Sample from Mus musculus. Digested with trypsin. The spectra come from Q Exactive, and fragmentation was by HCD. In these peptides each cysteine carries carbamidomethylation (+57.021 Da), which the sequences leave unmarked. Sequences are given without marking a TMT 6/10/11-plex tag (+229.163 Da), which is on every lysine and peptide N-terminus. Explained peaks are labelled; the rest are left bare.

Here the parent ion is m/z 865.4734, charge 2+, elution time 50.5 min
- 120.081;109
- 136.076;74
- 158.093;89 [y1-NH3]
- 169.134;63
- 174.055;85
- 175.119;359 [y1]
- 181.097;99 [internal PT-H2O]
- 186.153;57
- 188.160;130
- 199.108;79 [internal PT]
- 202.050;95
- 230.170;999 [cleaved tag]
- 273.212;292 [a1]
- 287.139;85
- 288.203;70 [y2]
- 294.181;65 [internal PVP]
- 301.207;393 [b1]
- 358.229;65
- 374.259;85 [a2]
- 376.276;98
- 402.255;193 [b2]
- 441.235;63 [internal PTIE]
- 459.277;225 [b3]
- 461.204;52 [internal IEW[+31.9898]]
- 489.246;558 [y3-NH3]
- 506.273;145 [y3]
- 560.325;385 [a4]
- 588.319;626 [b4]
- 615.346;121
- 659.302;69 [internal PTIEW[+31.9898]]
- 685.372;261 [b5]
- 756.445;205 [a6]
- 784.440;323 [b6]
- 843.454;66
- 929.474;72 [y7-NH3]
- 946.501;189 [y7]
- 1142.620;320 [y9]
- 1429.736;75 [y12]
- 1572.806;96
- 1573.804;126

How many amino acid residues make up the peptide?
13 residues long.

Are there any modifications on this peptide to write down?
Yes - dioxidation on W11.

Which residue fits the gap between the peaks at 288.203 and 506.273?
They sit 218.070 apart, and that matches tryptophan (W) with dioxidation (residue mass 218.069).

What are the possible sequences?
ATGEPVPTIEW[+31.9898]LR
Conf.: 0.90
Close rivals: none